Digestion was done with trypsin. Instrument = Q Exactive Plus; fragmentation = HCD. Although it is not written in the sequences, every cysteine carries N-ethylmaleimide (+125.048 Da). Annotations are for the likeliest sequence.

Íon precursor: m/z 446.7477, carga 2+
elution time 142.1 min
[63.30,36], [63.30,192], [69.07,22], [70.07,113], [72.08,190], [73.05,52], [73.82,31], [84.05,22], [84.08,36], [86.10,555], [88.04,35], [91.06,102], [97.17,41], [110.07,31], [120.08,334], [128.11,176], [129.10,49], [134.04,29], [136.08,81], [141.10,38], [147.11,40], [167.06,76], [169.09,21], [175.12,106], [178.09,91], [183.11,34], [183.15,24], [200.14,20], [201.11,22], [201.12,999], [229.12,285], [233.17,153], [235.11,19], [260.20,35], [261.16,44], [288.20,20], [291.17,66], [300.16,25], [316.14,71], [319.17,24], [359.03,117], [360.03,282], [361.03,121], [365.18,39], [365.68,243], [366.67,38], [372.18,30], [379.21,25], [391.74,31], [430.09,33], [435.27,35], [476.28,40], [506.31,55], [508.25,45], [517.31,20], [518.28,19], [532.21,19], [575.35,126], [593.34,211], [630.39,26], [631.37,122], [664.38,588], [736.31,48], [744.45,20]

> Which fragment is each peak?
175.12 = y1 | 288.20 = y2 | 435.27 = y3 | 506.31 = y4 | 593.34 = y5 | 664.38 = y6 | 229.12 = b2 | 300.16 = b3 | 88.04 = a1 | 201.12 = a2 | 233.17 = int FL-CO | 261.16 = int FL | 86.10 = imm. L/I | 120.08 = imm. F

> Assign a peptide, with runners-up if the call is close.
DIASAFLR
Reliability: 99%
Alternatives: -

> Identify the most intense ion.
Assignment for m/z 201.12: a2, i.e. the first 2 residues (DI), charge 1+, minus CO.

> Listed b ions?
b2 and b3.

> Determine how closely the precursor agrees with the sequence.
The m/z should be 446.7480 in theory, so the error is -0.6 ppm.